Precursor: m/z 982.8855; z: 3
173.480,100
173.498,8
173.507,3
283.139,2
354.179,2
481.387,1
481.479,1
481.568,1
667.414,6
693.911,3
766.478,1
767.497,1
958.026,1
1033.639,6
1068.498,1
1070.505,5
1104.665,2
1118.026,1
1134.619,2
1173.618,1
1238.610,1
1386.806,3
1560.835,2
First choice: GPPPSGIATLVSGIAGGGAPGQAPGIVPGPGLVK (60%); alternatively anything else (40%)
Neutral mass: 2945.635 Da
Assignments: 667.414: y7, 1033.639: y11, 1386.806: y15, 693.911: y15++, 1560.835: b19, 1134.619: b13, 1104.665: y12, 766.478: y8

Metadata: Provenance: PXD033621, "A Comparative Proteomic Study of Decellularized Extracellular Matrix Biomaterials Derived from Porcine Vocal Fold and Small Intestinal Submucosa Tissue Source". Taxonomy: Sus scrofa. Conditions of this sample: material: vocal fold; treatment: native (not decellularized). Proteins were digested with trypsin. Instrument = Orbitrap Fusion.